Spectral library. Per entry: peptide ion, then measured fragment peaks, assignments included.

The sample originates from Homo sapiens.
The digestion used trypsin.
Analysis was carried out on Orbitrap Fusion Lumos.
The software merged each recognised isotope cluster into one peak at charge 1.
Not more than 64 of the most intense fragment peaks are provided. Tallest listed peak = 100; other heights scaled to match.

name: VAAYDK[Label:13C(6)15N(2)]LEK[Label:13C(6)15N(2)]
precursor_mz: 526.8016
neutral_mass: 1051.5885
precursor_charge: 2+
mz: [110.072,120.081,129.102,136.076,137.104,137.117,141.103,143.082,143.118,145.098,155.127,171.113,172.109,173.129,197.128,207.114,236.881,242.151,249.161,250.164,252.144,266.160,277.155,282.182,284.170,291.135,316.152,376.695,397.253,406.231,454.253,485.250,486.243,520.241,533.365,581.319,599.330,648.392,662.324,670.368,674.334,675.342,717.337,728.373,761.393,769.437,774.406,775.410,782.403,787.376,799.412,810.450,811.454,854.434,864.482,880.399,881.487,882.492,898.477,952.528,953.529,1052.600,1331.605]
intensity: [2,3,1,5,1,4,1,1,21,2,6,29,1,1,1,3,1,8,1,1,1,2,2,2,1,3,1,1,2,4,1,1,1,2,4,1,2,12,1,1,1,2,2,4,6,1,1,2,1,1,2,2,27,2,2,4,5,100,4,2,78,74,5]
ann: [null,null,null,"Y immonium",null,"y1-H2O",null,"int(AA)","a2",null,"y1","b2",null,null,null,null,null,"b3",null,null,"int(DK[Label:13C(6)15N(2)])","y2-H2O",null,null,"y2",null,null,null,"y3","y6^2",null,null,"int(AYDK[Label:13C(6)15N(2)])","b5","y4",null,null,"y5",null,null,null,null,null,null,null,"b7",null,null,null,null,null,null,"y6",null,"y7-H2O",null,null,"y7","b8",null,"y8","precursor",null]
Estimated probability: 99%

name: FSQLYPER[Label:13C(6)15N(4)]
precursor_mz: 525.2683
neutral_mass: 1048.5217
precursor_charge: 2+
mz: [120.081,129.102,136.076,137.117,143.118,147.113,155.127,162.091,173.128,175.119,185.127,185.165,201.123,206.115,207.113,213.160,214.155,216.098,217.098,229.118,235.108,242.150,252.110,329.182,345.156,345.213,363.167,393.200,411.223,425.762,443.222,448.256,476.251,490.578,556.268,574.287,577.258,606.324,608.843,611.798,623.398,634.305,686.370,738.412,797.419,798.404,815.430,821.417,884.451,885.444,902.462,912.446,969.374,1031.523,1048.521,1103.595,1145.564,1232.640,1287.706,1345.724,1356.707,1373.735,1400.722,1473.816]
intensity: [28,14,9,2,2,3,2,2,15,2,6,2,11,2,13,2,2,9,3,2,7,2,2,5,11,2,11,3,52,7,2,2,5,2,2,69,2,2,3,2,3,2,3,3,28,12,39,10,4,5,30,5,2,3,2,2,4,3,8,36,2,100,3,8]
ann: ["F immonium",null,"Y immonium",null,null,null,null,null,null,null,"y1",null,null,null,"a2",null,"int(QL-CO)","int(SQ)","b2-H2O",null,"b2","int(QL)",null,"int(SQL)","b3-H2O",null,"b3",null,"y3",null,"y7-NH3^2","a4","b4",null,null,"y4",null,null,null,null,null,null,null,null,"y6-H2O","y6-NH3","y6",null,"y7-H2O",null,"y7",null,null,null,null,null,null,null,null,null,null,null,null,null]
Estimated probability: 99%

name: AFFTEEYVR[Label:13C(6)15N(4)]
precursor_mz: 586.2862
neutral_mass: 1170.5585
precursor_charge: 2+
mz: [110.071,120.081,133.043,136.076,137.116,147.113,159.077,183.114,185.128,191.118,199.180,201.123,211.144,215.139,216.098,219.113,221.128,233.165,244.093,247.929,249.123,261.160,273.753,279.707,340.166,363.189,368.160,377.594,405.745,422.530,441.265,458.683,462.255,474.529,483.765,511.299,562.811,564.788,576.303,619.348,624.385,625.322,627.262,666.584,666.664,700.324,704.381,705.347,804.398,806.394,810.485,841.391,881.522,910.452,935.449,944.465,948.512,952.471,953.461,986.735,1001.423,1023.536,1153.649,1575.935]
intensity: [6,63,9,8,6,4,3,3,9,37,20,4,3,3,4,22,4,41,5,3,5,10,3,3,13,4,3,3,3,3,3,3,5,3,6,8,9,6,9,8,7,18,12,4,4,5,6,20,8,75,9,9,8,96,23,4,7,13,100,4,8,10,10,12]
ann: [null,"F immonium",null,"Y immonium",null,null,null,null,"y1","a2",null,null,null,null,null,"b2","int(FT-CO)",null,null,null,"int(FT)",null,null,null,null,null,null,null,null,null,null,null,null,null,null,null,null,null,"y4",null,null,null,null,null,null,null,null,"y5",null,"y6",null,null,null,null,"y7-H2O",null,null,null,"y7",null,null,null,null,null]
Estimated probability: 99%

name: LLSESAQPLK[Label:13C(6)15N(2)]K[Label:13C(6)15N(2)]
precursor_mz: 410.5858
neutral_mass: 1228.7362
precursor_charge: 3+
mz: [110.071,120.081,136.076,137.103,137.116,154.050,155.127,165.015,171.076,175.119,177.102,185.127,189.087,199.181,201.123,211.144,217.082,227.103,227.176,235.144,262.032,286.104,290.187,291.236,298.212,299.038,303.178,304.115,308.037,324.155,347.254,357.141,379.645,393.202,393.214,413.239,418.205,428.853,500.373,501.242,501.374,502.245,512.308,518.261,575.318,612.407,615.331,617.332,627.334,637.322,664.341,665.330,681.346,700.470,787.502,819.437,865.383,898.535,916.545,966.515,1003.577,1065.584,1116.661,1155.623]
intensity: [9,20,35,12,30,6,28,16,8,6,13,100,39,64,7,6,32,7,17,14,11,6,12,16,68,7,24,8,19,10,19,7,6,16,10,26,13,26,6,12,80,12,23,10,13,9,10,9,25,7,7,11,12,15,98,71,6,16,15,40,67,11,14,6]
ann: [null,null,null,null,"y1-H2O",null,"y1",null,null,null,null,null,null,"a2",null,null,null,null,"b2",null,null,"int(SES-H2O)",null,"y2",null,null,null,"int(SES)",null,null,"int(PLK[Label:13C(6)15N(2)])",null,null,null,null,null,null,null,null,null,"y4",null,null,null,null,"y5-NH3",null,null,null,null,null,null,null,"y6","y7",null,null,"y8-H2O","y8",null,"y9",null,"y10",null]
Estimated probability: 99%

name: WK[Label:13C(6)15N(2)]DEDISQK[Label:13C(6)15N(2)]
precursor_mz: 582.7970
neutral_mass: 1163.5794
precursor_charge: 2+
mz: [129.102,136.076,137.103,137.116,141.102,155.126,157.133,158.060,159.092,169.097,170.060,185.127,192.122,222.744,230.150,240.134,252.180,266.160,277.171,283.185,298.211,306.169,323.172,323.195,353.229,368.285,370.217,426.244,427.198,444.210,450.553,472.781,475.256,483.302,491.223,492.553,498.228,498.894,523.264,571.719,573.794,598.329,624.344,640.288,682.290,695.384,727.370,785.308,824.421,841.395,842.399,851.406,925.473,934.808,978.508,990.506,996.509,1035.394,1067.547,1100.590,1119.567,1147.567,1164.588,1492.668]
intensity: [4,11,1,13,7,4,2,3,10,9,4,2,1,1,1,6,7,2,6,2,3,10,2,3,1,2,5,1,2,1,1,1,1,6,1,2,3,3,2,1,3,1,11,5,3,8,3,3,4,2,53,2,6,1,19,2,17,5,10,10,28,10,100,32]
ann: [null,null,null,"y1-H2O",null,"y1",null,null,"W immonium",null,null,null,null,null,null,null,null,"y2-NH3",null,"y2",null,"b2-NH3",null,"b2",null,null,"y3",null,null,"int(DISQ)",null,null,null,"y4",null,null,null,null,null,null,"precursor-H2O^2","y5",null,null,"b5",null,"y6",null,null,null,"y7",null,null,null,"y8",null,null,null,null,null,null,null,"precursor",null]
Estimated probability: 99%